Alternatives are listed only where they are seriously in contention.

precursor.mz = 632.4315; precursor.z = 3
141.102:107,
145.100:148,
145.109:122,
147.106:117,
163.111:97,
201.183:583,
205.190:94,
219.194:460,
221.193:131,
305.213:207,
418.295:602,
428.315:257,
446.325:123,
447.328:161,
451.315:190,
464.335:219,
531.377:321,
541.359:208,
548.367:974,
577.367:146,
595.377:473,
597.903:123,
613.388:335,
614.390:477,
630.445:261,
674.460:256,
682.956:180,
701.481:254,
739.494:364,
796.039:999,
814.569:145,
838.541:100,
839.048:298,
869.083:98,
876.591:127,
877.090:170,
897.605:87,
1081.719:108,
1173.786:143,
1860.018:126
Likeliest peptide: [iTRAQ8plex]-ILVAITK[iTRAQ8plex]PK[iTRAQ8plex]
Chance of being right: 99%
Matched intensity: 41%
Backbone bonds with an ion: 7 of 8
Neutral mass: 1894.273 Da
Residues the ladder does not order: T6-K7
Ion assignments: 305.213: tag ion; 418.295: b1; 451.315: y1; 531.377: b2; 541.359: y4(2+); 548.367: y2; 597.903: y5(2+); 630.445: b3; 674.460: b7(2+); 682.956: y7(2+); 701.481: b4; 739.494: y8(2+); 814.569: b5; 897.605: b6-H2O; 1081.719: y4

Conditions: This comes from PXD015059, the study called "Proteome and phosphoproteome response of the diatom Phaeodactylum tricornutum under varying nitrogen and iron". organism=Phaeodactylum tricornutum. Sample conditions: material: cells; fraction: fraction 3. Recorded on LTQ Orbitrap Velos.